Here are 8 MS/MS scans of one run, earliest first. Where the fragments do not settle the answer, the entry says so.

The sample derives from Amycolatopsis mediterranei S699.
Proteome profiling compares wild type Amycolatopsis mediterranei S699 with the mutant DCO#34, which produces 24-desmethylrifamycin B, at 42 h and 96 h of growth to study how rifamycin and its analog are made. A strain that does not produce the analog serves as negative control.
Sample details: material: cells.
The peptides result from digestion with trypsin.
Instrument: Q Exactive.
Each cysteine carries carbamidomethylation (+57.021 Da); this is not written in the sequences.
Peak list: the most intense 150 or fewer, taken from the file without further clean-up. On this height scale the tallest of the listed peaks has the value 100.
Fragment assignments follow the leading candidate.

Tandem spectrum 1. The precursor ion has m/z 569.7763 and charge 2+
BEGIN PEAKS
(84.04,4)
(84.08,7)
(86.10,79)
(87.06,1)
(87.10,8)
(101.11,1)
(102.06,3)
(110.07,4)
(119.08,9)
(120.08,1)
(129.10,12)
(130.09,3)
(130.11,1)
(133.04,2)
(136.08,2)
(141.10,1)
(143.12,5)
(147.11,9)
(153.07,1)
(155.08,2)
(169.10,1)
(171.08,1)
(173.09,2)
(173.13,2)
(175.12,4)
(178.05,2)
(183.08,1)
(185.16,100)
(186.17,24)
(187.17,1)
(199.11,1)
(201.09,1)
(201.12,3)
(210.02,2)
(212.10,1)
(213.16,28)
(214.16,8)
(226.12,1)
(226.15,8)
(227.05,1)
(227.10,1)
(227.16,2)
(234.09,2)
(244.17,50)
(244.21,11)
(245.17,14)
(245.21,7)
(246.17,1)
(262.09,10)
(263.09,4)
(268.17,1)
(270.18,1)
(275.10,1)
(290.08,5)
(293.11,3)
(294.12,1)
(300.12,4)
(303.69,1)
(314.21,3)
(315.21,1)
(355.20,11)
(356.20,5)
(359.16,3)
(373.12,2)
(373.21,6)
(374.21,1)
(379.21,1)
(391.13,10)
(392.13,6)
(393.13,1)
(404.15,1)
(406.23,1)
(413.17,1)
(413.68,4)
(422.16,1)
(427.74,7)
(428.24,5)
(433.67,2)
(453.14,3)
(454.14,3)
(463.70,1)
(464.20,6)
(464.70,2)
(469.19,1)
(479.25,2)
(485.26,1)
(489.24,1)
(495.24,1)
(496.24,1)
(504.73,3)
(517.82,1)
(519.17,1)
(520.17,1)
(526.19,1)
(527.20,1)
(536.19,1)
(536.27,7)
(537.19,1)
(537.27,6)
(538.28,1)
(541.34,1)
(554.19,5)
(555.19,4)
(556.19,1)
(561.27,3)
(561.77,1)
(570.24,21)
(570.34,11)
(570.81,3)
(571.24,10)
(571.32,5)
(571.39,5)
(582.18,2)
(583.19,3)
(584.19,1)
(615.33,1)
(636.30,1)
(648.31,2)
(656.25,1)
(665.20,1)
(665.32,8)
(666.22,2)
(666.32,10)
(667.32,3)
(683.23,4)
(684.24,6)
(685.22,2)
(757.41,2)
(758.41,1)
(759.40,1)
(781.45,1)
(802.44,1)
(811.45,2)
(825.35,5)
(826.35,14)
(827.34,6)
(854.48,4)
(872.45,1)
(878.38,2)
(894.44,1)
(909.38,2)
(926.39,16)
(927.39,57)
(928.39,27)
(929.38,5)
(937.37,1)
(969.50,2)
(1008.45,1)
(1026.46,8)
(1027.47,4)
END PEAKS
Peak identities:
a2: 185.16
immonium L/I: 86.10
y2: 244.17
b2: 213.16
a2 13C: 186.17
y7: 926.39
y2 13C: 245.17
y1-H2O: 129.10
y3-H2O: 355.20
internal-TC: 262.09
internal-TCE: 391.13
y1: 147.11
b2 13C: 214.16
y2-H2O: 226.15
y5: 665.32
immonium L/I 13C: 87.10
y4: 536.27
immonium K-NH3: 84.08
y3: 373.21
internal-TCE 13C: 392.13
y6: 825.35
internal-TCEY: 554.19
y3-H2O 13C: 356.20
internal-CE: 290.08
immonium E-H2O: 84.04
internal-TC 13C: 263.09
internal-CEY: 453.14
b3: 314.21
internal-VT: 201.12
immonium E: 102.06
internal-EY: 293.11
y1-NH3: 130.09
immonium C(cam): 133.04
immonium Y: 136.08
internal-CEYE: 582.18
internal-TC-CO: 234.09
internal-VT-CO: 173.13
internal-TCE-H2O: 373.12
y2-H2O 13C: 227.16
internal-EP: 227.10
a2 13C2: 187.17
y6^2: 413.17
internal-EY-H2O: 275.10
y3 13C: 374.21
y7^2: 463.70
internal-EYE: 422.16
immonium K: 101.11
b3 13C: 315.21
internal-EYE-H2O: 404.15
y2 13C2: 246.17
y1-H2O 13C: 130.11
internal-EY 13C: 294.12
internal-EP-CO: 199.11
Best hit: LVTCEYEPK 99%
Modifications: only the fixed ones; Elemental formula: C50H79N11O17S; Theoretical neutral mass: 1137.5376 Da; Error: +0.4 ppm; From protein: O-methyltransferase family protein (RAM_09260, A0A9R0NTJ5); Observed mass: 1137.538 Da

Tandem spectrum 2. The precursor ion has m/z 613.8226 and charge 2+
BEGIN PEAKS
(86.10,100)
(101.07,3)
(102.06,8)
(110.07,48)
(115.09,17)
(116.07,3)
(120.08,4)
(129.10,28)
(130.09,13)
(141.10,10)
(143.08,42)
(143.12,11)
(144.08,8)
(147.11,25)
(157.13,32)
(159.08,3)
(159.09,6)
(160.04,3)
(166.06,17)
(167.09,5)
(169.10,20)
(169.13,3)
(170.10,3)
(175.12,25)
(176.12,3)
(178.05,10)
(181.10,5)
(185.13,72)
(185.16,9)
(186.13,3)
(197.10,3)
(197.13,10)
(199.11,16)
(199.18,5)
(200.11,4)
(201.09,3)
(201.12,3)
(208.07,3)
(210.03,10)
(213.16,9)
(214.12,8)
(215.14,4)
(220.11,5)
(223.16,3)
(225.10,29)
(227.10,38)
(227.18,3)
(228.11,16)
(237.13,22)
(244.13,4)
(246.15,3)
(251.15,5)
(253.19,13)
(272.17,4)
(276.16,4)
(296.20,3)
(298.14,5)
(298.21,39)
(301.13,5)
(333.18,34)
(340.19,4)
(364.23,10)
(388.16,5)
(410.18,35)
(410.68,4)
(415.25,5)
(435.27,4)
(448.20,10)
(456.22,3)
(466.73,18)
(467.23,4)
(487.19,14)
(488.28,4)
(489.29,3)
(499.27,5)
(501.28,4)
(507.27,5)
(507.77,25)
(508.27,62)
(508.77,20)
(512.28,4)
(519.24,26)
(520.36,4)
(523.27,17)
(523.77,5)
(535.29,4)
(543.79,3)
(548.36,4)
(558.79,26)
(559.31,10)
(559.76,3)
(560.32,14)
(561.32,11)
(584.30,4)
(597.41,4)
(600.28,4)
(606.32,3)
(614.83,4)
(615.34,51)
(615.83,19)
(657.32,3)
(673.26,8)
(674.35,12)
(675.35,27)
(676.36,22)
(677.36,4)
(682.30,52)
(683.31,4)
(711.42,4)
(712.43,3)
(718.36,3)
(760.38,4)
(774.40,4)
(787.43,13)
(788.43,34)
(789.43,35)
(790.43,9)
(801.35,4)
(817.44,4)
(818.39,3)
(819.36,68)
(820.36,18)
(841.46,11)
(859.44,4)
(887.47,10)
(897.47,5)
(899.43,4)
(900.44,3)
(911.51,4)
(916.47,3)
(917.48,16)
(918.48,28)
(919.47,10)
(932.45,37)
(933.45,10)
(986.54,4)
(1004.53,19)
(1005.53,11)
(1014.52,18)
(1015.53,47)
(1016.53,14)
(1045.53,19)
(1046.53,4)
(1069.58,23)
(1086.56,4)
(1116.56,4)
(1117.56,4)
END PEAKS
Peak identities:
immonium L/I: 86.10
b2: 143.08
y1: 175.12
a2: 115.09
y7: 787.43
y6: 674.35
b3: 214.12
b2 13C: 144.08
immonium E: 102.06
y9^2: 507.27
y4: 488.28
y2: 246.15
y1 13C: 176.12
y8: 916.47
y6-NH3: 657.32
Best hit: AAAPEIDAELAR 90%
Modifications: none; Elemental formula: C52H87N15O19; Theoretical neutral mass: 1225.6303 Da; Error: +0.3 ppm; From protein: Aminopeptidase N (RAM_34975, A0A9R0P384); Observed mass: 1225.631 Da

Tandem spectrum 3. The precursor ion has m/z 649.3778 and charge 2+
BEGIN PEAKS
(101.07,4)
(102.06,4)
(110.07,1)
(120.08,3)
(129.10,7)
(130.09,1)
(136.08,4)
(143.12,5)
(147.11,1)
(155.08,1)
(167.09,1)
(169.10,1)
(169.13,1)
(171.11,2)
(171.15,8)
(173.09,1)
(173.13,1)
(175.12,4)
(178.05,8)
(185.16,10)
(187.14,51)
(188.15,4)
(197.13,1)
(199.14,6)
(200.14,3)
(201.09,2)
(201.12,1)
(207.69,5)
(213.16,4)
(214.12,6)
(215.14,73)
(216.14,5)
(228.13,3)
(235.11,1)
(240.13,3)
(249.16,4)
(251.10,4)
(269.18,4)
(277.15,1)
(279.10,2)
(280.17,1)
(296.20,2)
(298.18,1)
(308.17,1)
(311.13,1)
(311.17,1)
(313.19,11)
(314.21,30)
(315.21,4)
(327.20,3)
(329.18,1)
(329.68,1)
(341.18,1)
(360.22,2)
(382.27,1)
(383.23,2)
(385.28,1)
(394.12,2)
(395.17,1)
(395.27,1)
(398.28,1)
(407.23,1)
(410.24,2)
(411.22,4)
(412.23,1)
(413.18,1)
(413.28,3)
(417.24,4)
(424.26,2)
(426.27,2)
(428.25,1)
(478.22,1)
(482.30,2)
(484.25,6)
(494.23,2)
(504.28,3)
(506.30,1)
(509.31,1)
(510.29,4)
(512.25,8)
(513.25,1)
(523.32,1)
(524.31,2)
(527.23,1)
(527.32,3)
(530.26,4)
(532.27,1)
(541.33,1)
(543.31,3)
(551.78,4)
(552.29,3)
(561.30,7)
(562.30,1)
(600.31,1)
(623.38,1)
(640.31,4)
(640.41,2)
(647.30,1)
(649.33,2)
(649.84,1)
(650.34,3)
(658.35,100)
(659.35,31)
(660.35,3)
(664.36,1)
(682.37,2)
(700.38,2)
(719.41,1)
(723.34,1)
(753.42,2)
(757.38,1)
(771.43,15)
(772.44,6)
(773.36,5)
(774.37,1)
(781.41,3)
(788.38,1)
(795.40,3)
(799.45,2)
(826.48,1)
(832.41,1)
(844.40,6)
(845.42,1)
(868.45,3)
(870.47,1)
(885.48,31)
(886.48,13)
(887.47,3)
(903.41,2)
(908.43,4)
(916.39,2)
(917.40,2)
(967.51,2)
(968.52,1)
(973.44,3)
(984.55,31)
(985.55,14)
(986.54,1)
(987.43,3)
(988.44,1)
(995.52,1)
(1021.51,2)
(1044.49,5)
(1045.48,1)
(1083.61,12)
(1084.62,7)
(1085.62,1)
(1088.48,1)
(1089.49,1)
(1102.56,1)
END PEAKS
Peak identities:
y8: 658.35
b2: 215.14
a2: 187.14
y10: 885.48
y11: 984.55
y8 13C: 659.35
b3: 314.21
y9: 771.43
y11 13C: 985.55
y10 13C: 886.48
y12: 1083.61
internal-VVN: 313.19
internal-LV-CO: 185.16
internal-VV-CO: 171.15
y1-H2O: 129.10
y12 13C: 1084.62
y7: 561.30
internal-VV: 199.14
y9 13C: 772.44
internal-VN: 214.12
b2 13C: 216.14
a2 13C: 188.15
b3 13C: 315.21
internal-LV: 213.16
b5-NH3: 510.29
y5: 417.24
y10-NH3: 868.45
b4: 413.28
y6: 504.28
y8 13C2: 660.35
internal-NL: 228.13
internal-VNL: 327.20
b5: 527.32
internal-NL-CO: 200.14
b3-H2O: 296.20
y11-NH3: 967.51
internal-VNLP: 424.26
internal-LVVN: 426.27
y9-H2O: 753.42
y4: 360.22
y1: 147.11
b4-H2O: 395.27
internal-PGSGGG: 413.18
y12 13C2: 1085.62
a4: 385.28
b2-H2O: 197.13
b5-H2O: 509.31
y8^2: 329.68
internal-PG: 155.08
y1-NH3: 130.09
y11-NH3 13C: 968.52
Best hit: TLVVNLPGSGGGVK 99%
Modifications: none; Elemental formula: C57H100N16O18; Theoretical neutral mass: 1296.7402 Da; Error: +0.7 ppm; From protein: Molybdenum cofactor biosynthesis protein B (RAM_43735, A0A9R0UDL0); Observed mass: 1296.741 Da

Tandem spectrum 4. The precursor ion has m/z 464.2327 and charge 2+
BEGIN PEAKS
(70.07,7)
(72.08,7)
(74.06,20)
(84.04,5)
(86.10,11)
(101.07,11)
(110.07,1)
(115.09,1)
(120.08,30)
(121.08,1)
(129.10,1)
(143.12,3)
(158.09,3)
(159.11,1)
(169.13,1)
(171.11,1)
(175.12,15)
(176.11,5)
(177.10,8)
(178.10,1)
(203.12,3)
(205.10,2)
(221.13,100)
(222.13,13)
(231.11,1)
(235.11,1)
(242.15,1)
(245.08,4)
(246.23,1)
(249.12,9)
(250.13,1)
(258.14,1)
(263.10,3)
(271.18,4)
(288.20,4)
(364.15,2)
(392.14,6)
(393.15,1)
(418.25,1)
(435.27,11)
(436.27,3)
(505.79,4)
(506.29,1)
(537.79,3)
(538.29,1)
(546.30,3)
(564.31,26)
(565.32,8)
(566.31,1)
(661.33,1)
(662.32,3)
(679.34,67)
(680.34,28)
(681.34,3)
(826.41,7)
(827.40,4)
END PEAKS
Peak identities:
a2: 221.13
y5: 679.34
immonium F: 120.08
y5 13C: 680.34
y4: 564.31
a1: 74.06
y1: 175.12
a2 13C: 222.13
immonium L/I: 86.10
y3: 435.27
b2: 249.12
y4 13C: 565.32
y6: 826.41
internal-FDE: 392.14
immonium E-H2O: 84.04
y2-NH3: 271.18
internal-DE: 245.08
y2: 288.20
y4-H2O: 546.30
y1-NH3: 158.09
y5 13C2: 681.34
y3 13C: 436.27
internal-FD: 263.10
b3: 364.15
y5-H2O: 661.33
y3-NH3: 418.25
immonium F 13C: 121.08
b2 13C: 250.13
b2-H2O: 231.11
internal-FDE 13C: 393.15
internal-FD-CO: 235.11
Best hit: TFDEFLR 99%
Modifications: none; Elemental formula: C43H62N10O13; Theoretical neutral mass: 926.4498 Da; Error: +1.1 ppm; From protein: Beta-phosphoglucomutase (RAM_15150, A0A9R0U8D6); Observed mass: 926.451 Da

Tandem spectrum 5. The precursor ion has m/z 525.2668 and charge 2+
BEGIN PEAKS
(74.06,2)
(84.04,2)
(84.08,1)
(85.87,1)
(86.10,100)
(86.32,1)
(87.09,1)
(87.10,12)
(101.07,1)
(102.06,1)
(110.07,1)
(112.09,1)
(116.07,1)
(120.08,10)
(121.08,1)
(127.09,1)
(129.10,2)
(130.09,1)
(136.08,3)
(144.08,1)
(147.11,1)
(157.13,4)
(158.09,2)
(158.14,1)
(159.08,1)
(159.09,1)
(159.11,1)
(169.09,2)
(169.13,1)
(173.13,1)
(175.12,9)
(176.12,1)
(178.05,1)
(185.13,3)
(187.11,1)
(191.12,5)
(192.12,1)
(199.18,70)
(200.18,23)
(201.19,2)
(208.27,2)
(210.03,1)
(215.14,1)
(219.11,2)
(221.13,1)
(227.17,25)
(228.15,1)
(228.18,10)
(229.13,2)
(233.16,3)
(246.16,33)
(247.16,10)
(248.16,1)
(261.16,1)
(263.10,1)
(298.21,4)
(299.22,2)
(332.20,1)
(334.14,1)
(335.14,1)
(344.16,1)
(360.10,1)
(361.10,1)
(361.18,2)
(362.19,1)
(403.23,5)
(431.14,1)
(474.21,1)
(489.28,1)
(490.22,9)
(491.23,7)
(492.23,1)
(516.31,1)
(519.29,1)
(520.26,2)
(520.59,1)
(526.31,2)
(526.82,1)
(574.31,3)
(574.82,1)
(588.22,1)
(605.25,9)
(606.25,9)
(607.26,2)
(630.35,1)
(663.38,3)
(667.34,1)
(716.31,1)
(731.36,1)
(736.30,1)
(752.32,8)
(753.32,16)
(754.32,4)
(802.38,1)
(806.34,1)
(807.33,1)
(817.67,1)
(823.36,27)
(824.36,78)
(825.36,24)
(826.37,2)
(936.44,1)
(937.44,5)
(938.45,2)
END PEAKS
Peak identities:
immonium L/I: 86.10
a2: 199.18
y2: 246.16
y7: 823.36
b2: 227.17
a2 13C: 200.18
immonium L/I 13C: 87.10
y2 13C: 247.16
immonium F: 120.08
b2 13C: 228.18
y4: 490.22
y1: 175.12
y5: 605.25
y6: 752.32
internal-AF-CO: 191.12
internal-IA-CO: 157.13
b3: 298.21
internal-IA: 185.13
y3: 361.18
immonium E-H2O: 84.04
y1-NH3: 158.09
y2-NH3: 229.13
internal-AF: 219.11
a2 13C2: 201.19
immonium R-NH3: 112.09
immonium E: 102.06
immonium F 13C: 121.08
internal-AFD: 334.14
internal-AF-CO 13C: 192.12
y3-NH3: 344.16
y1 13C: 176.12
internal-DED: 360.10
y2 13C2: 248.16
y8: 936.44
internal-IAF: 332.20
internal-DEDA: 431.14
y5-NH3: 588.22
internal-FD: 263.10
internal-IA-CO 13C: 158.14
Best hit: LIAFDEDAR 99%
Modifications: none; Elemental formula: C46H72N12O16; Theoretical neutral mass: 1048.5189 Da; Error: +0.1 ppm; From protein: Chaperonin GroEL (groEL, A0A9R0UDX7); Observed mass: 1048.519 Da

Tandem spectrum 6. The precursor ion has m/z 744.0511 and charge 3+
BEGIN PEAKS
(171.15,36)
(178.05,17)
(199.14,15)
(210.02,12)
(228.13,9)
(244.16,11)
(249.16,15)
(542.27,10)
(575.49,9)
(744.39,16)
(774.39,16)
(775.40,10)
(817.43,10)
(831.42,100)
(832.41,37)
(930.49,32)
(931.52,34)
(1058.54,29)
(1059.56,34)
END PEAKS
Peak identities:
y8: 831.42
a2: 171.15
y9: 930.49
y11: 1058.54
y7: 774.39
b2: 199.14
internal-VAG: 228.13
Best hit: VVASTDVWGSVAGAVGGENVEVK 60%
Observed mass: 2229.131 Da

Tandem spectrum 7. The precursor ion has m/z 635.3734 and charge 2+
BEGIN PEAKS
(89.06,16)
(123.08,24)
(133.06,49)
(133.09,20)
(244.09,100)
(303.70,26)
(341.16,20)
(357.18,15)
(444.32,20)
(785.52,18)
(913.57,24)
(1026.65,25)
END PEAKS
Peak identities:
b2: 244.09
y9: 1026.65
y8: 913.57
y4: 444.32
y7: 785.52
b3: 357.18
Best hit: DQLQEVIALLK 90%
Modifications: none; Elemental formula: C57H100N14O18; Theoretical neutral mass: 1268.7340 Da; Error: -1.4 ppm; From protein: Nucleotide-binding protein RAM_02965 (RAM_02965, A0A9R0NR51); Observed mass: 1268.732 Da

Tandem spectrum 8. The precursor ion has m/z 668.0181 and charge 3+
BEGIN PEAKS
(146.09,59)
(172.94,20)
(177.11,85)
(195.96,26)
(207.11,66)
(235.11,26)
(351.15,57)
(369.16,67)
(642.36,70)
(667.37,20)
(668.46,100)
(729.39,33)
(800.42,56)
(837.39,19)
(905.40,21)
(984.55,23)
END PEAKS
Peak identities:
y6: 642.36
a2: 207.11
y8: 800.42
y7: 729.39
b2: 235.11
y10: 984.55
b9: 905.40
Best hit: SFAADGGLWIALASPAAVER 90%
Modifications: none; Elemental formula: C91H140N24O27; Theoretical neutral mass: 2001.0320 Da; Error: +0.2 ppm; From protein: Phosphoserine aminotransferase (serC, A0A9R0P6B8); Observed mass: 2001.032 Da